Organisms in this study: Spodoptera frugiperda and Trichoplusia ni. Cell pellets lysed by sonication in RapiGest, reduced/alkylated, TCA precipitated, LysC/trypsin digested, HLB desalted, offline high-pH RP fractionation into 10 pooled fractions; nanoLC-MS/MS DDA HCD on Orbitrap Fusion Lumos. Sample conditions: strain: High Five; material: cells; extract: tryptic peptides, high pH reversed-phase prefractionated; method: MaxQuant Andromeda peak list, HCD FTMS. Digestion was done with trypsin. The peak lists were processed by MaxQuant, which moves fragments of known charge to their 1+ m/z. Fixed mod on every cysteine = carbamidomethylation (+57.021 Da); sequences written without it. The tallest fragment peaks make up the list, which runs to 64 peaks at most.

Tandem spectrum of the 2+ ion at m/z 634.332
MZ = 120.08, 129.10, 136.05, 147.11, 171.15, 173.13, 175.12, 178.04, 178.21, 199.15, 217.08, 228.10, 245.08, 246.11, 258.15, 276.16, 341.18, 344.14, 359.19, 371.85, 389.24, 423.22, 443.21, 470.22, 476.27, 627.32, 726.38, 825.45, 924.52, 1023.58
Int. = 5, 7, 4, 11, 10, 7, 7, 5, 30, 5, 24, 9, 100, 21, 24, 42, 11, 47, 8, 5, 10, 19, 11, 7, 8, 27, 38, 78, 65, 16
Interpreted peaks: 120.08 = imm. F; 129.10 = y1-H2O+; 147.11 = y1+; 171.15 = VV-CO internal; 199.15 = VV internal; 217.08 = a2+; 245.08 = b2+; 258.15 = y2-H2O+; 276.16 = y2+; 344.14 = b3+; 423.22 = y3+; 443.21 = b4+; 627.32 = y5+; 726.38 = y6+; 825.45 = y7+; 924.52 = y8+; 1023.58 = y9+
ID: DEVVVVGFFEK (confidence 99%)
PTMs: none
Calculated monoisotopic mass: 1266.6496 Da
Bond coverage: 8 of 10
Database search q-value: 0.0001
Neutral mass: 1266.649 Da
Residues whose order the peaks leave open: D1-E2, G7-F8